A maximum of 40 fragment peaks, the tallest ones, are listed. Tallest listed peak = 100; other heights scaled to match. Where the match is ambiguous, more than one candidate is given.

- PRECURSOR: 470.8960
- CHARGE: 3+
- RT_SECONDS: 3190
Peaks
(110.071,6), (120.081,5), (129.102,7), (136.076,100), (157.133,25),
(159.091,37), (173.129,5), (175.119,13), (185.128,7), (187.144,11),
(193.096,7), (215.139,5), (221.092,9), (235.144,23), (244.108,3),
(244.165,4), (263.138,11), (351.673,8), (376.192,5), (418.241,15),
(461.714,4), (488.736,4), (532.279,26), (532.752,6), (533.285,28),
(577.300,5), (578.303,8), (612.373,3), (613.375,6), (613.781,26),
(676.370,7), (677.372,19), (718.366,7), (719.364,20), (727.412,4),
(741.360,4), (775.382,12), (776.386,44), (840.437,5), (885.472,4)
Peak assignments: y1 +R 175.119, y8 2+ 488.736, y10 2+ +YS 613.781, b2 +AL 185.128, a2 157.133, immonium Y 136.076
Plausible peptides: {"ALYSLC(cam)GADERR": "90%"}
Modifications: carbamidomethylation on C6 | Molecular formula: C58H95N19O20S | Precursor error: -4.2 ppm | Cleavages seen: 3 of 11 | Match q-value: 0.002 | Measured neutral mass: 1409.666 Da | Residues whose order the peaks leave open: A1-L2, Y3-S4, L5-R11

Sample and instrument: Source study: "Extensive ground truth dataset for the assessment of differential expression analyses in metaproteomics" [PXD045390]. Proteins were subjected to digestion with trypsin. The fragmentation method was HCD, and the measurements were made on Orbitrap Exploris 480.